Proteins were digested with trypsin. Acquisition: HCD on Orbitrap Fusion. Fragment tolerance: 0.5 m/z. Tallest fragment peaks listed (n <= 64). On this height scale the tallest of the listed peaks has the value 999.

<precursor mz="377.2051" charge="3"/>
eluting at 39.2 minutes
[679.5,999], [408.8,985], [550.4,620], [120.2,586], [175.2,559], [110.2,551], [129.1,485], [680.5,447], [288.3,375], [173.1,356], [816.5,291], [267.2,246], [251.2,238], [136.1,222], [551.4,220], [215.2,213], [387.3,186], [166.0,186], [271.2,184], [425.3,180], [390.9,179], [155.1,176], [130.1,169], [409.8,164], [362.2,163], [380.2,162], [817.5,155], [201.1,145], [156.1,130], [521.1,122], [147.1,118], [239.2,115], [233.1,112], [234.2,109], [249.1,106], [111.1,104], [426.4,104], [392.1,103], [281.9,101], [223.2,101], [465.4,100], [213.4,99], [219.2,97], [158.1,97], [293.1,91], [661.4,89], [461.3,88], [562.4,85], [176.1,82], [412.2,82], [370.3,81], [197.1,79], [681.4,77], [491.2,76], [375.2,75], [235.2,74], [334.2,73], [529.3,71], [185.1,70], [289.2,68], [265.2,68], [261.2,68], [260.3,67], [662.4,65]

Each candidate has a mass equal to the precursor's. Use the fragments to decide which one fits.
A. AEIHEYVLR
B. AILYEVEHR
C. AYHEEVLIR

A, AEIHEYVLR. b and y ions matched in the spectrum: 9 for A, 4 for B and 6 for C.

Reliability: 0.99
Explained peaks: 110.2 (imm(H)) | 136.1 (imm(Y)) | 158.1 (y1-NH3+) | 173.1 (a2+) | 175.2 (y1+) | 201.1 (b2+) | 271.2 (y2-NH3+) | 288.3 (y2+) | 370.3 (y3-NH3+) | 387.3 (y3+) | 408.8 (y6++) | 465.4 (y7++) | 550.4 (y4+) | 551.4 (y4+ 13C) | 562.4 (b5-H2O+) | 679.5 (y5+) | 680.5 (y5+ 13C) | 816.5 (y6+) | 817.5 (y6+ 13C)